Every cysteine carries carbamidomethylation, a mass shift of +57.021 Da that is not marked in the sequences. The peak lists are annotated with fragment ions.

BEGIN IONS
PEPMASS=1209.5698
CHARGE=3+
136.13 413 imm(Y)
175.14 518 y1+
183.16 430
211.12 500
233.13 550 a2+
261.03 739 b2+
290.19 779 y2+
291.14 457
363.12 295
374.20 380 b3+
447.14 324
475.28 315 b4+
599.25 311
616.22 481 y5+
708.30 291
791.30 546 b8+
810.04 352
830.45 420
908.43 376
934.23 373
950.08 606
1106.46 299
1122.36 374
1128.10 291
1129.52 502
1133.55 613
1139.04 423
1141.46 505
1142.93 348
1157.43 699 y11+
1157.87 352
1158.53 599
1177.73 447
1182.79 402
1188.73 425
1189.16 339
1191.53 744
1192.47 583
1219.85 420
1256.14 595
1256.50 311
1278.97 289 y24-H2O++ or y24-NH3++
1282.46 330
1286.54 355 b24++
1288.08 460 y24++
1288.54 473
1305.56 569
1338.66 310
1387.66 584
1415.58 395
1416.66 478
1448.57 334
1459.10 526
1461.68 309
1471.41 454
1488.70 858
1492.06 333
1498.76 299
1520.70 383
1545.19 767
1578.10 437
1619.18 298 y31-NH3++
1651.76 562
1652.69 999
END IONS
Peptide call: YPLTDGSGYVEVATTRPETM[Oxidation]LGDTGVAVNPNDDR - highly likely, 90%
PTMs: oxidation on M20 | Elemental formula: C153H240N42O58S | Monoisotopic mass: 3625.6842 Da | Precursor mass error: +0.9 ppm | Cleavages seen: 10 of 33 | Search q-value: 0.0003 | Source protein: Valine--tRNA ligase (valS, Q10YZ0) | Species: Trichodesmium erythraeum | Order not shown by the fragments: Y1-P2, D5-G8, Y9-V10, E11-D23, G25-N29, P30-D32

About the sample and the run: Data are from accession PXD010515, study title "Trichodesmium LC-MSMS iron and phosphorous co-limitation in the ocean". The specimen is from Trichodesmium erythraeum IMS101. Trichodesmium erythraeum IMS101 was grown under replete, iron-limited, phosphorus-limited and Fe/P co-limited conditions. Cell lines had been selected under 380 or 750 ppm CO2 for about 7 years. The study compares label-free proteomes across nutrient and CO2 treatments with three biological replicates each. Experimental condition: strain: IMS101. Digestion: trypsin. Tandem mass spectra were obtained on Orbitrap Fusion. Fragment tolerance: 0.5 m/z.